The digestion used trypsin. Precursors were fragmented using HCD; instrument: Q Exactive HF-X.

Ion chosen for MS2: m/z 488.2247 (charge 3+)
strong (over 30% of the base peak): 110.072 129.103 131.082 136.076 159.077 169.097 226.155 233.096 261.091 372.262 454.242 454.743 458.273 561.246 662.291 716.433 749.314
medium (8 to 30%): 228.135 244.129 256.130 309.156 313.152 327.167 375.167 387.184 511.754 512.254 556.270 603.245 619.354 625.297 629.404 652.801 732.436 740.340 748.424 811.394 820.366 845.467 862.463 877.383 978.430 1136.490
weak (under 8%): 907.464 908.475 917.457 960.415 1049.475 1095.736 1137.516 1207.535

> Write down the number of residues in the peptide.
Its length is 16 residues.

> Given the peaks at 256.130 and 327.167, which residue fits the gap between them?
The spacing of 71.037 matches alanine (A), whose residue mass is 71.037.

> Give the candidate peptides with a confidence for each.
GTPASATGASTSSHCK
How sure: very strong

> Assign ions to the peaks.
110.07 = imm H | 129.10 = y1-H2O | 131.08 = a2 | 159.08 = b2 | 228.14 = a3 | 233.10 = y2-NH3 | 256.13 = b3 | 309.16 = b4-H2O | 327.17 = b4 | 375.17 = y7++ | 387.18 = y3 | 561.25 = y5 | 625.30 = b8-H2O | 652.80 = y14++ | 662.29 = y6 | 820.37 = y8 | 877.38 = y9 | 960.42 = y10-H2O | 978.43 = y10 | 1049.48 = y11 | 1136.49 = y12 | 1207.54 = y13